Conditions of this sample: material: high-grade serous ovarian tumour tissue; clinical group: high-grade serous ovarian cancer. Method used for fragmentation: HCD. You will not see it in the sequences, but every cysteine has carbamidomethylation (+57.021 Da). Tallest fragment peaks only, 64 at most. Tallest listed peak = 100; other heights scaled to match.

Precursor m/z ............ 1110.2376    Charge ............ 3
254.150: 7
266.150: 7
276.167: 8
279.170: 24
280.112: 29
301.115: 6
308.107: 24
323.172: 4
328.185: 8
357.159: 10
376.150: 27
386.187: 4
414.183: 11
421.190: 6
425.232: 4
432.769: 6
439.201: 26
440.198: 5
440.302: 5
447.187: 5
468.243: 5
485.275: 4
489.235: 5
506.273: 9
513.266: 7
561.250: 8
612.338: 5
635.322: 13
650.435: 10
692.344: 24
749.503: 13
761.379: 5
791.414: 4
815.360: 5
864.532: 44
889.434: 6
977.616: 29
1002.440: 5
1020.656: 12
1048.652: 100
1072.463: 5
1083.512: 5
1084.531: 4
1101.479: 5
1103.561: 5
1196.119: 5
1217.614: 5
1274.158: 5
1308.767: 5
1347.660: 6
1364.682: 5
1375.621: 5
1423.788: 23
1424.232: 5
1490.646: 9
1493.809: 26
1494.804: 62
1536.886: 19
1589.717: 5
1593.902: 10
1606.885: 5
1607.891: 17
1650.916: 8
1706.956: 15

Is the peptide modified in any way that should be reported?
None to report.

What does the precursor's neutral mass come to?
Neutral mass = 3 × (m/z − 1.00728) = 3327.691 Da.

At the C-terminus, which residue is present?
Leucine or isoleucine, L/I.

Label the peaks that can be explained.
254.150: int(VGP) | 279.170: y2 | 280.112: int(CF-CO) | 308.107: int(CF) | 328.185: int(IVD) | 357.159: int(PVC) | 376.150: int(PYD) | 414.183: int(GPVC) | 421.190: y3-H2O | 432.769: b8^2+ | 439.201: y3 | 440.302: b4 | 447.187: int(APYD) | 489.235: int(PYDI) | 635.322: y5 | 650.435: b6 | 692.344: y6 | 749.503: b7 | 791.414: y7 | 864.532: b8 | 977.616: b9 | 1020.656: a10 | 1048.652: b10 | 1308.767: b12 | 1423.788: b13 | 1536.886: b14 | 1593.902: b15 | 1650.916: b16

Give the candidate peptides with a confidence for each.
1. AVRLPIVDIAPYDIGGPDQEFGVDVGPVCFL | 99%

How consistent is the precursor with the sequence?
The calculated m/z equals 1110.2356; accordingly, the error equals +1.8 ppm.

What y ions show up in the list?
y2, y3, y5, y6 and y7.